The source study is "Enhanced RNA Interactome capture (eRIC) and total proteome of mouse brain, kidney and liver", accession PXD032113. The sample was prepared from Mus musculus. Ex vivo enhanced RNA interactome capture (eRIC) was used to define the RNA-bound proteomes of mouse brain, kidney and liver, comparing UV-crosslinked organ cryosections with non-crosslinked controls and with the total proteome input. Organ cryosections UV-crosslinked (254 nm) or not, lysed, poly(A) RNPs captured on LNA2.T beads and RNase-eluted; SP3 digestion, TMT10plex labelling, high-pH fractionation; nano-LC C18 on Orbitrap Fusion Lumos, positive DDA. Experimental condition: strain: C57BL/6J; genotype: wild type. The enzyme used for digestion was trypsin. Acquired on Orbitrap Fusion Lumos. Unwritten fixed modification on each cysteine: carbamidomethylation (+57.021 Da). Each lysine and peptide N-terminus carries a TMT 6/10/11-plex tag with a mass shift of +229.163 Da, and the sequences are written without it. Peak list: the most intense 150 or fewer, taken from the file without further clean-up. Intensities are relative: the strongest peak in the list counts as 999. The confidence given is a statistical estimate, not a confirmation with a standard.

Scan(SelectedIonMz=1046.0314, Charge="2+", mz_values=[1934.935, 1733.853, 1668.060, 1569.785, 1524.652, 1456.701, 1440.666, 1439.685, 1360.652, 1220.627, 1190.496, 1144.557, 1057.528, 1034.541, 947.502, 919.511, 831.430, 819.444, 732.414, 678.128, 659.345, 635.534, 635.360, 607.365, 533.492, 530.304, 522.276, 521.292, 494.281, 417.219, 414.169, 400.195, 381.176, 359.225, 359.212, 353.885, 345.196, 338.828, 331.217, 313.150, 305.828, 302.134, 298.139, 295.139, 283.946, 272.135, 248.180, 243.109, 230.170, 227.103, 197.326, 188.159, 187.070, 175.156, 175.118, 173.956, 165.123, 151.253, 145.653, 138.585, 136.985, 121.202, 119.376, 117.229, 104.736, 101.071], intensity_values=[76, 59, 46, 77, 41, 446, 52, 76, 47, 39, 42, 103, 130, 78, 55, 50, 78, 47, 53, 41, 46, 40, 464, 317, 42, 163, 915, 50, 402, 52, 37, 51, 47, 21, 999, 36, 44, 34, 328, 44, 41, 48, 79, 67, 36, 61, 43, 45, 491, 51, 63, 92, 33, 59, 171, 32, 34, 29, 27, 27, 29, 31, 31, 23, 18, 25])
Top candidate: EYLPSQSPEATELQNR (confidence 99%)
Modified residues: only the fixed ones | Molecular formula: C87[13C]4H144N23[15N]O32 | Precursor mass error: -0.0 ppm | Share of listed intensity explained: 81% | Bond coverage: 12 of 15 | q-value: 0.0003 | Protein: Nesprin-2 (Syne2, Q6ZWQ0) | Location: 6604-6619
Fragment assignments: [(101.071, "immonium Q"), (175.118, "y(1)"), (227.103, "internal PE"), (230.170, "intact tag"), (243.109, "internal QN"), (272.135, "y(2)-NH3"), (295.139, "internal PSQ-H2O"), (298.139, "internal PEA"), (302.134, "internal EAT"), (313.150, "internal PSQ"), (331.217, "a(1)"), (359.212, "b(1)"), (400.195, "y(3)-NH3"), (417.219, "y(3)"), (494.281, "a(2)"), (522.276, "b(2)"), (530.304, "y(4)"), (607.365, "a(3)"), (635.360, "b(3)"), (659.345, "y(5)"), (732.414, "b(4)"), (819.444, "b(5)"), (831.430, "y(7)"), (919.511, "a(6)"), (947.502, "b(6)"), (1034.541, "b(7)"), (1057.528, "y(9)"), (1144.557, "y(10)"), (1439.685, "y(13)-NH3"), (1456.701, "y(13)"), (1569.785, "y(14)")]